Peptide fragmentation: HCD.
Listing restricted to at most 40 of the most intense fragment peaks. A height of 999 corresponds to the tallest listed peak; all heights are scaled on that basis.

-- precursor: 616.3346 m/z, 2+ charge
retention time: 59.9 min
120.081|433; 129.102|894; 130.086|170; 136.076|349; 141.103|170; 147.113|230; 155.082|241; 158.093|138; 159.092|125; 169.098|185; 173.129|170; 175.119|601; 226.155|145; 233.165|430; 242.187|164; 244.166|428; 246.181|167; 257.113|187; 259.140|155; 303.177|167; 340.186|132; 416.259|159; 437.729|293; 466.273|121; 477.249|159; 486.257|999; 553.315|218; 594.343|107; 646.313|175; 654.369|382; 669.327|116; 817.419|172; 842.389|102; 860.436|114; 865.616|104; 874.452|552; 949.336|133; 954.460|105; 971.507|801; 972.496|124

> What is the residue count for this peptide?
It contains 10 residues.

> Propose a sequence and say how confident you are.
#1 LFPGYTHLQR: 99%

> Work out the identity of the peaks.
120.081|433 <imm. F>; 129.102|894 <n/a>; 130.086|170 <n/a>; 136.076|349 <imm. Y>; 141.103|170 <n/a>; 147.113|230 <n/a>; 155.082|241 <int PG>; 158.093|138 <y(1)-NH3>; 159.092|125 <n/a>; 169.098|185 <n/a>; 173.129|170 <n/a>; 175.119|601 <y(1)>; 226.155|145 <n/a>; 233.165|430 <a(2)>; 242.187|164 <n/a>; 244.166|428 <n/a>; 246.181|167 <n/a>; 257.113|187 <n/a>; 259.140|155 <n/a>; 303.177|167 <y(2)>; 340.186|132 <n/a>; 416.259|159 <y(3)>; 437.729|293 <y(7) 2+>; 466.273|121 <n/a>; 477.249|159 <y(8)-H2O 2+>; 486.257|999 <y(8) 2+>; 553.315|218 <y(4)>; 594.343|107 <n/a>; 646.313|175 <n/a>; 654.369|382 <y(5)>; 669.327|116 <n/a>; 817.419|172 <n/a>; 842.389|102 <n/a>; 860.436|114 <n/a>; 865.616|104 <n/a>; 874.452|552 <y(7)>; 949.336|133 <n/a>; 954.460|105 <n/a>; 971.507|801 <y(8)>; 972.496|124 <n/a>